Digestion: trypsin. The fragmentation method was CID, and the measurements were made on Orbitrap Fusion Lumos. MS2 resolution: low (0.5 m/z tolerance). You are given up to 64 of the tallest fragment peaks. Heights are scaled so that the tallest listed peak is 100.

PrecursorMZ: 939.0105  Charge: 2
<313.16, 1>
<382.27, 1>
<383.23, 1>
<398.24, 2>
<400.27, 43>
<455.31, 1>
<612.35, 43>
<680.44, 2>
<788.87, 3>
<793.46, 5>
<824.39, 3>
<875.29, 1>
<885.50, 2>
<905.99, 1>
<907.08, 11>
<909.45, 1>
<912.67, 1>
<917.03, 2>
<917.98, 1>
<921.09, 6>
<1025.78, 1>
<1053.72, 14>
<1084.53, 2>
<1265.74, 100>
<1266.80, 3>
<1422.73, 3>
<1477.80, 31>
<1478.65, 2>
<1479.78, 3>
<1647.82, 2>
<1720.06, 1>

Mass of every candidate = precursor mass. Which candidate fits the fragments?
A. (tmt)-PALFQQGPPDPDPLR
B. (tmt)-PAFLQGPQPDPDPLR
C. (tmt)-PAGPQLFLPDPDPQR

(tmt)-PAGPQLFLPDPDPQR, labeled C. Matched b and y ions by option: 3 for A, 2 for B and 13 for C.

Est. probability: 99%
Interpreted peaks: {"y3-H2O": 382.27, "y3-NH3": 383.23, "b2": 398.24, "y3": 400.27, "b3": 455.31, "y5": 612.35, "b5": 680.44, "b6": 793.46, "y7": 824.39, "b8": 1053.72, "b10": 1265.74, "b10 13C": 1266.80, "y12": 1422.73, "b12": 1477.80, "b12 13C": 1478.65, "y13": 1479.78}